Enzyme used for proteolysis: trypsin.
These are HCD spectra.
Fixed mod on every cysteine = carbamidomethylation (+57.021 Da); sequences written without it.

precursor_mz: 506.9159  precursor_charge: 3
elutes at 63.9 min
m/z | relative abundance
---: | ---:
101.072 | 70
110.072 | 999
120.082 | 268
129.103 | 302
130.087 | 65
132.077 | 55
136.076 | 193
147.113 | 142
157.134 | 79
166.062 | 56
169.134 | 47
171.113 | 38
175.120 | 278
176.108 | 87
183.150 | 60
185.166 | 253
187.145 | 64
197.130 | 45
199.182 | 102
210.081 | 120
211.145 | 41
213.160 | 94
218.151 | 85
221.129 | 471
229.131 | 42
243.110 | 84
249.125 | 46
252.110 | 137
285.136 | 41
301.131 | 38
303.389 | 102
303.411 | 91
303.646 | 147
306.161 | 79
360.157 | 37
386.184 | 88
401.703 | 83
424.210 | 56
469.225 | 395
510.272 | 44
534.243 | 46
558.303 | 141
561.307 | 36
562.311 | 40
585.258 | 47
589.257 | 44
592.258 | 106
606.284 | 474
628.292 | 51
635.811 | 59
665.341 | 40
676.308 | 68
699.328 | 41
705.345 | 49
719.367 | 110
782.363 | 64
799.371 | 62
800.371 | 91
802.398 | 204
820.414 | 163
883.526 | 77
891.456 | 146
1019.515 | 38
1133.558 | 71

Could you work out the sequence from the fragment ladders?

The precursor appears at m/z 506.9159 with charge 3+; its neutral mass is 1517.726 Da.

In the y series, reading runs from the C-terminus and begins at water plus a proton (19.018):
y1 175.120: +156.102 = R
y2 306.161: +131.041 = M
y3 469.225: +163.064 = Y
y4 606.284: +137.059 = H
y5 719.367: +113.083 = L/I
y6 820.414: +101.047 = T
y7 891.456: +71.042 = A
y8 1019.515: +128.059 = Q
y9 1133.558: +114.043 = N
From: last y ion; to: whole peptide (MH+); difference: 385.18 = an open gap

Starting from a proton (1.007), the b series reads from the N-terminus:
b2 249.125: +248.118 = maybe F + T; order not shown
b3 386.184: +137.059 = H
b5 628.292: +242.108 = maybe E + L/I, or N + Q; order not shown
b6 699.328: +71.036 = A
b7 800.371: +101.043 = T

Result: [248.118]HNQATLHYMR, incomplete where a mass is shown. Leu and Ile weigh the same, so both are written L.

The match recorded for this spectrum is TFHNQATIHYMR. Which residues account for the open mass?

TF weighs 248.116, for the gap of 248.118.
The whole peptide comes to 1517.720 Da, against 1517.726 measured.

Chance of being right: 0.99
Peak annotations:
m/z 101.072: imm. Q
m/z 110.072: imm. H
m/z 120.082: imm. F
m/z 136.076: imm. Y
m/z 175.120: y1
m/z 221.129: a2
m/z 243.110: internal-NQ
m/z 249.125: b2
m/z 252.110: internal-HN
m/z 285.136: internal-FH
m/z 301.131: internal-HY
m/z 303.646: y4^2+
m/z 306.161: y2
m/z 386.184: b3
m/z 401.703: y6-H2O^2+
m/z 424.210: y10^3+
m/z 469.225: y3
m/z 589.257: y4-NH3
m/z 606.284: y4
m/z 628.292: b5
m/z 635.811: y10^2+
m/z 699.328: b6
m/z 719.367: y5
m/z 782.363: b7-H2O
m/z 800.371: b7
m/z 820.414: y6
m/z 891.456: y7
m/z 1019.515: y8
m/z 1133.558: y9